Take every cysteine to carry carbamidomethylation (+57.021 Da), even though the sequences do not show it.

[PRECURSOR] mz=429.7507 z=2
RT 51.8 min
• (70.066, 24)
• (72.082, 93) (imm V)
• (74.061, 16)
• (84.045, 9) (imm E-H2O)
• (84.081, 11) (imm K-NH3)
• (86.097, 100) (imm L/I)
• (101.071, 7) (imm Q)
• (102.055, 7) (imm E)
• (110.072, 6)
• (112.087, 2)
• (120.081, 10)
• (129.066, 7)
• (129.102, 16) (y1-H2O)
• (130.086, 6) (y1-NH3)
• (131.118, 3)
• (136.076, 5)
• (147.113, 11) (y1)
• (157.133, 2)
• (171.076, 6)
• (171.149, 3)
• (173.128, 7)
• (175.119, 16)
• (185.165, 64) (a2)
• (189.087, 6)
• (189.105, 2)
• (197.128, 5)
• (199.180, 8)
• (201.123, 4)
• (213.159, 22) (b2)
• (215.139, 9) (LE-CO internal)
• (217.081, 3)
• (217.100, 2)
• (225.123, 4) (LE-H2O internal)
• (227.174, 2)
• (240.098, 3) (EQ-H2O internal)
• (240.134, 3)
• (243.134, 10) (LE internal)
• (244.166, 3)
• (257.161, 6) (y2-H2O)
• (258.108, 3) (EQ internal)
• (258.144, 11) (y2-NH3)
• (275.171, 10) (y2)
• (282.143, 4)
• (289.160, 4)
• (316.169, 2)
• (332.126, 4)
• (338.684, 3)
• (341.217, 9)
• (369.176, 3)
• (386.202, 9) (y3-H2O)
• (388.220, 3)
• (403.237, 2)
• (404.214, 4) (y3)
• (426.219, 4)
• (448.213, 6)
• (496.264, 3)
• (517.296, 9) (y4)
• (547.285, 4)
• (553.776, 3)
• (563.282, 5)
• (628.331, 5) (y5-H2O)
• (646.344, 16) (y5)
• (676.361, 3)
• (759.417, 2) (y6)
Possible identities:
  VLEIEQK 0.95
Mass error: +1.2 ppm
Matched intensity: 68%
Measured neutral mass: 857.487 Da

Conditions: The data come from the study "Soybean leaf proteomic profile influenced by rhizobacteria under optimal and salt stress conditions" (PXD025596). Sample origin: Glycine max. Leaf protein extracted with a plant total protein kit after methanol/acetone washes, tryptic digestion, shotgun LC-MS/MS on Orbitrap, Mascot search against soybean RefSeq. Recorded for this sample: material: leaf; setting: growth chamber, vermiculite; time: 28 days after planting. For digestion, trypsin was used. The instrument was Q Exactive HF.